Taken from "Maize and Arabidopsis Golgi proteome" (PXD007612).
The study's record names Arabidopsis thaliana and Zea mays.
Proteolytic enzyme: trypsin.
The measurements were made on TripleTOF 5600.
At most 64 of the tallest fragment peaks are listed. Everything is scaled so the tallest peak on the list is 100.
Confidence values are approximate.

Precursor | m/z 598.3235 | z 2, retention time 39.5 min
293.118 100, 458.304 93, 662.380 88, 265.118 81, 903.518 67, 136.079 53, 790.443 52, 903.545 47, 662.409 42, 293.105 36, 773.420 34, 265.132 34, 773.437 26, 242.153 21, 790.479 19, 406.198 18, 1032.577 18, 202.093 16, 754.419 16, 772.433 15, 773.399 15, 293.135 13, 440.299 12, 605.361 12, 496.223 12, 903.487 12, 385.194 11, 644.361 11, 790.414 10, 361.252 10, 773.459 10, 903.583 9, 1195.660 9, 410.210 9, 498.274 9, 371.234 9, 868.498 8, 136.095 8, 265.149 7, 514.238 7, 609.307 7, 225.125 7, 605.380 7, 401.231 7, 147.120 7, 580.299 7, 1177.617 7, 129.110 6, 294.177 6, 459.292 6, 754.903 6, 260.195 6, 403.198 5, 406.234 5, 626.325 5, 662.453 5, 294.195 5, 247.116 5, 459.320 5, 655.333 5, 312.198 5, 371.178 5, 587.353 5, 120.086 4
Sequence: YEIQGFPTIK
Conf.: low
Next best: YEIQGFPTLK (low)
The I/L forms fit the peaks equally well.
Peaks accounted for, assuming the first:
293.118	b(2)
458.304	y(4)
662.380	y(6)
265.118	a(2)
903.518	y(8)
136.079	a(1)
790.443	y(7)
773.420	y(7)-NH3
242.153	internal-IQ
406.198	b(3)
1032.577	y(9)
772.433	y(7)-H2O
440.299	y(4)-H2O
605.361	y(5)
644.361	y(6)-H2O
361.252	y(3)
294.177	y(5)-H2O++
260.195	y(2)
403.198	internal-GFPT
587.353	y(5)-H2O